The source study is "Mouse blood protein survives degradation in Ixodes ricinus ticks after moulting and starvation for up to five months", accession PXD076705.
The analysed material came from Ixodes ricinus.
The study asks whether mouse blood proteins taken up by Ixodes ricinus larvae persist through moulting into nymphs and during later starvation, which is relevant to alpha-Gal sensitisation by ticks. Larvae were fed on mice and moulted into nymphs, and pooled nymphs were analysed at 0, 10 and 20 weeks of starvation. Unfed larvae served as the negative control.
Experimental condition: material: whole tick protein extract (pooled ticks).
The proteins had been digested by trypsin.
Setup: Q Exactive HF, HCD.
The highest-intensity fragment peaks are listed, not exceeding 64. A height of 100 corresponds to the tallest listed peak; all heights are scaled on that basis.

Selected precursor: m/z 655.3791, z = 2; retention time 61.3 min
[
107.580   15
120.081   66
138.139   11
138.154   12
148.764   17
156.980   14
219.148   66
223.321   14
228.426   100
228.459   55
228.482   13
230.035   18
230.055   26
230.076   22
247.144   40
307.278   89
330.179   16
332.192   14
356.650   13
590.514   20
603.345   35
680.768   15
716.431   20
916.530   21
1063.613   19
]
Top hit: FVFSLISALQGK 90%
Modifications: none | Mass error: -0.4 ppm | Share of listed intensity explained: 35% | Bonds covered: 4 of 11 | Precursor neutral mass: 1308.744 Da
Fragment matches:
* 120.081 = imm(F)
* 219.148 = a2
* 247.144 = b2
* 332.192 = y3
* 603.345 = y6
* 716.431 = y7
* 1063.613 = y10